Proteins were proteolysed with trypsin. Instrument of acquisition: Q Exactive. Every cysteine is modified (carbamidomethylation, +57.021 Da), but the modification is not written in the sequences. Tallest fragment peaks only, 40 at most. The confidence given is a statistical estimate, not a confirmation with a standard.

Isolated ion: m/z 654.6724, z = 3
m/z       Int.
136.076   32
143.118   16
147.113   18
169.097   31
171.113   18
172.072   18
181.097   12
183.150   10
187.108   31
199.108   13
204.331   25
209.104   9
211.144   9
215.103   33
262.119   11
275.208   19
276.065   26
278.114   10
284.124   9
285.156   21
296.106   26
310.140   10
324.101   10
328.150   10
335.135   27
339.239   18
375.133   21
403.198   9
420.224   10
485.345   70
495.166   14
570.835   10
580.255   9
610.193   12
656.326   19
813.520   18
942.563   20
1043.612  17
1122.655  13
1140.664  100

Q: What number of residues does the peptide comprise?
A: A total of 17 residues.

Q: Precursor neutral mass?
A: 1960.995 Da, the result of (m/z minus 1.00728) times 3.

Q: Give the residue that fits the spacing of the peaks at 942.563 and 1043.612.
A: Gap 101.049: threonine (T), residue mass 101.048.

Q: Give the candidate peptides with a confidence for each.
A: VDCYNGLPTESLQPIKK (0.99)

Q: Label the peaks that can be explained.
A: 147.11: y1 +K, 275.21: y2 +K, 485.35: y4 +PI, 813.52: y7 +SLQ, 942.56: y8 +E, 1043.61: y9 +T, 1140.66: y10 +P, 570.84: y10++, 215.10: b2 +VD, 375.13: b3 +C, 1122.66: y10-H2O, 187.11: a2, 143.12: int(GL-CO), 171.11: int(GL), 172.07: int(NG), 181.10: int(PT-H2O), 183.15: int(LP-CO), 199.11: int(PT), 211.14: int(LP), 276.07: int(DC), 278.11: int(YN), 285.16: int(NGL), 296.11: int(CY-CO), 310.14: int(PTE-H2O), 324.10: int(CY), 328.15: int(PTE), 335.14: int(YNG), 339.24: int(PIK), 495.17: int(CYNG), 656.33: int(PTESLQ), 136.08: immonium Y

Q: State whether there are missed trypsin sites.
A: 1: after K16.